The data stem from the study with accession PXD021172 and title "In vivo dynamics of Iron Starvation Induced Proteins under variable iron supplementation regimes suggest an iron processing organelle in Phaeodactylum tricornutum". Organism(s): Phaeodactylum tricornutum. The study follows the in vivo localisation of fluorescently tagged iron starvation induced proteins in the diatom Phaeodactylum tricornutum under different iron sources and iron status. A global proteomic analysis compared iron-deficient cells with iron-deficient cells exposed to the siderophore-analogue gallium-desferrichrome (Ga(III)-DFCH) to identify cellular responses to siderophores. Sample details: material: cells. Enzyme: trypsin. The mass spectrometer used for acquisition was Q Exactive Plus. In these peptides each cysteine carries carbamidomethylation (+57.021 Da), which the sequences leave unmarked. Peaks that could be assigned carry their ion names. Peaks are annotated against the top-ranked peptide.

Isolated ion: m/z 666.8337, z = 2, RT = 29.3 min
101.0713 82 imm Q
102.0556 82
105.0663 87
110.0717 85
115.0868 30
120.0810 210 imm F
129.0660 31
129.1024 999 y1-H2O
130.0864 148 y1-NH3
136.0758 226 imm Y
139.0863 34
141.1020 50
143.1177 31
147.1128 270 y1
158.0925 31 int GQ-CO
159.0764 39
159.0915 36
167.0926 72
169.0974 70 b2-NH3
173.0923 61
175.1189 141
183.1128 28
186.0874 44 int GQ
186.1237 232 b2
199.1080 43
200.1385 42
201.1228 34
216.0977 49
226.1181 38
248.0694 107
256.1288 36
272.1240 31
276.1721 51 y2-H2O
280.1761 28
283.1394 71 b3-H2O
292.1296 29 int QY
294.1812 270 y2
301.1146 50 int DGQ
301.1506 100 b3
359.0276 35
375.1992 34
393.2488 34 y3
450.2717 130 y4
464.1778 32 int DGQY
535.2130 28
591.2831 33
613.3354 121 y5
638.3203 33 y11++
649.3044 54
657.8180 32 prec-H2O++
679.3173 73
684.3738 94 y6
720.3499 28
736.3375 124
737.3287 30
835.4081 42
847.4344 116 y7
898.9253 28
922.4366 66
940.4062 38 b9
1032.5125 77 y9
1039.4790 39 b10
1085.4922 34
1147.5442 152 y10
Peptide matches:
1. GKDGQYAYGVFK (prob. 0.99)
Modified residues: none; Chemical formula: C62H89N15O18; Monoisotopic mass: 1331.6510 Da; Matched intensity: 67%; Bonds covered: 10 of 11; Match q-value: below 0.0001; Protein: Uncharacterized protein (PTTT1_LOCUS12891, A0A8J9S1Z5); Location: 337-348; Species: Phaeodactylum tricornutum; Precursor neutral mass: 1331.653 Da; Order taken from the database: G4-Q5